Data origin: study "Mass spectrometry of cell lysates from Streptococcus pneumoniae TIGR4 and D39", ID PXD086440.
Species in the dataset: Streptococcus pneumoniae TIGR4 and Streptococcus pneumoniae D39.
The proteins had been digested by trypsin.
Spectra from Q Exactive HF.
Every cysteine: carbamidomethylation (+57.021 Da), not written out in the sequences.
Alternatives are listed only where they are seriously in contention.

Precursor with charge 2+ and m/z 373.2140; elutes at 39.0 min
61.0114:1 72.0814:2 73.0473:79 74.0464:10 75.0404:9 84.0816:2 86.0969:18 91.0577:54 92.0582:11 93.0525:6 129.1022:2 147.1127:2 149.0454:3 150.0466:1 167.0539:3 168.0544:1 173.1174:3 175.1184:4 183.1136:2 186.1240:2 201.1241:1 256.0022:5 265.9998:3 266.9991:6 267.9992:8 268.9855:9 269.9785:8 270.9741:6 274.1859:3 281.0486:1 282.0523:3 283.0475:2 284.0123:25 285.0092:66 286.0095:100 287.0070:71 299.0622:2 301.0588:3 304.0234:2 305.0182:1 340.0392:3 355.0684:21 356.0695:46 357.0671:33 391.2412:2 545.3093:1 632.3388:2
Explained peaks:
| m/z | ion |
|---|---|
| 175.1184 | y1 |
| 274.1859 | y2 |
| 545.3093 | y5 |
| 632.3388 | y6 |
| 201.1241 | b2 |
| 183.1136 | b2-H2O |
| 72.0814 | imm. V |
| 86.0969 | imm. L/I |
Matches:
1) ISAAEVR (fairly high)
PTMs: none
Elemental formula: C31H56N10O11
Theoretical neutral mass: 744.4130 Da
Mass error: +0.6 ppm
Matched intensity: 5%
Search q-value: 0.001
Species: Streptococcus pneumoniae
Precursor neutral mass: 744.413 Da
Order not shown by the fragments: A3-E5